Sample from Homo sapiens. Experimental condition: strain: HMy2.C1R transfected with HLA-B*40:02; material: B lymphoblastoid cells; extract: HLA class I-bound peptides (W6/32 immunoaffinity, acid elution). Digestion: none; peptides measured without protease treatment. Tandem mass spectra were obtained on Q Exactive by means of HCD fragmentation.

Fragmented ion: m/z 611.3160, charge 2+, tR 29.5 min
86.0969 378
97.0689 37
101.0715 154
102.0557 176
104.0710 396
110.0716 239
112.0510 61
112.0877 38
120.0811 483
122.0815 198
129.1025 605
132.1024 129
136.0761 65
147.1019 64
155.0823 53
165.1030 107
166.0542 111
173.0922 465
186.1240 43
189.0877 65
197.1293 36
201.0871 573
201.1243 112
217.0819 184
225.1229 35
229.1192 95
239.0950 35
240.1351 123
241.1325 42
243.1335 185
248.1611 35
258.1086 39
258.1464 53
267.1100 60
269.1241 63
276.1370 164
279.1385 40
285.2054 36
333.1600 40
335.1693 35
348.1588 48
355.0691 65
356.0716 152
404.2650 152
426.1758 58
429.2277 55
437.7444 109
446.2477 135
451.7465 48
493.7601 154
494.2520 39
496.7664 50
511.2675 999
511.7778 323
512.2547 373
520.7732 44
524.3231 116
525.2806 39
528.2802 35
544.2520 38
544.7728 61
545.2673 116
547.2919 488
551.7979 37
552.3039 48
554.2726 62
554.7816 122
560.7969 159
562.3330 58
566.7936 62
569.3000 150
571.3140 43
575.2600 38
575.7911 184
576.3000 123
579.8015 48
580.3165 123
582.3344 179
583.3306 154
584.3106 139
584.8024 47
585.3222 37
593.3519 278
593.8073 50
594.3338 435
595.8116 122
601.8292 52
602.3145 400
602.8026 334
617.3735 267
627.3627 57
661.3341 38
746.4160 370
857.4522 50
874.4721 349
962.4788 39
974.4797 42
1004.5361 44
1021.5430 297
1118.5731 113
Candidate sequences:
- AEFQENVRKT - 99%
Modifications: none; Chemical formula: C52H84N16O18; Calculated monoisotopic mass: 1220.6149 Da; Precursor error: +2.0 ppm; Matched intensity: 38%; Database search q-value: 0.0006; From protein: Kinetochore protein Spc25 (SPC25, Q9HBM1); Position in protein: 195-204; Neutral mass: 1220.617 Da; Order not shown by the fragments: N6-V7, K9-T10
Interpreted peaks: 511.2675 = y8^2+; 201.0871 = b2; 120.0811 = imm F; 173.0922 = a2; 602.3145 = prec-18^2+; 746.4160 = y6; 874.4721 = y7; 602.8026 = prec-17^2+; 1021.5430 = y8; 617.3735 = y5; 575.7911 = y9^2+; 102.0557 = y1-18; 101.0715 = imm Q; 404.2650 = y3; 437.7444 = y7^2+; 566.7936 = y9-18^2+; 429.2277 = y7-17^2+; 857.4522 = y7-17; 348.1588 = b3; 974.4797 = b8; 112.0877 = imm R-17; 248.1611 = y2